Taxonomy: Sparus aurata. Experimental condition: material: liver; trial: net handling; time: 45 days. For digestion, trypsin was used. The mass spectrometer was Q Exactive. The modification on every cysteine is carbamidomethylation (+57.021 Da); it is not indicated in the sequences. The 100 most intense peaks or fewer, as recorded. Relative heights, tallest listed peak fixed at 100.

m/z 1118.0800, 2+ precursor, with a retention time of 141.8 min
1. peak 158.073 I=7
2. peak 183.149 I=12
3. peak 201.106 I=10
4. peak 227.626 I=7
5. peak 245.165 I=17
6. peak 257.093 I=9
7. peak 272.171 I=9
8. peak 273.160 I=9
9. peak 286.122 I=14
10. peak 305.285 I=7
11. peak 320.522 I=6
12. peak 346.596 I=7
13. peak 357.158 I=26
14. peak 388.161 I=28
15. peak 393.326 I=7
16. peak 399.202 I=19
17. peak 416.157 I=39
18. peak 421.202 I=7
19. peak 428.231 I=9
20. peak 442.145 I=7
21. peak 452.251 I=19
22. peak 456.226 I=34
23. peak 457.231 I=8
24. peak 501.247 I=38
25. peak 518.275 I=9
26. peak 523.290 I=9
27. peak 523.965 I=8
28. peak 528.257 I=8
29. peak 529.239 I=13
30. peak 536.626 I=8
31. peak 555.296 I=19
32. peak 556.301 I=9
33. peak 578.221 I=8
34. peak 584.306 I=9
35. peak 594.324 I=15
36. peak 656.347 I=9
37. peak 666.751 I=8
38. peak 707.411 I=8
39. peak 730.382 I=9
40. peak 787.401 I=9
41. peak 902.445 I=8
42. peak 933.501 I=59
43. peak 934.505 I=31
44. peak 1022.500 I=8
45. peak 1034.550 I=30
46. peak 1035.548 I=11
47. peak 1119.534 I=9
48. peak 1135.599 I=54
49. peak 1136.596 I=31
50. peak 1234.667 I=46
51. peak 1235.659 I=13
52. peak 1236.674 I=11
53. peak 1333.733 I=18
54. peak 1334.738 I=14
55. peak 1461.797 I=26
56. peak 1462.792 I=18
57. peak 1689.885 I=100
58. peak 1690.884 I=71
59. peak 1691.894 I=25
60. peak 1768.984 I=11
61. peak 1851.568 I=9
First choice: GIGNGFPMGAVVTTPEIAASFAK
Estimated confidence: very high
Elemental formula: C101H159N25O30S | Calculated monoisotopic mass: 2234.1405 Da | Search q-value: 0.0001 | Taxon: Sparus aurata | Precursor neutral mass: 2234.145 Da
Annotated peaks:
ion	m/z
y4	452.25
y5	523.29
y6	594.32
y7	707.41
y9	933.50
y10	1034.55
y11	1135.60
y12	1234.67
y13	1333.73
y15	1461.80
y17	1689.89
b5	399.20
b6-H2O	528.26
b6-NH3	529.24
int(PMG)	286.12
int(PMGA)	357.16
int(PMGAV)	456.23
int(PMGAVV)	555.30
int(PMGAV) 13C	457.23
int(PMGAVV) 13C	556.30
y9 13C	934.51
y10 13C	1035.55
y11 13C	1136.60
y13 13C	1334.74
y15 13C	1462.79
y17 13C	1690.88
y17 13C2	1691.89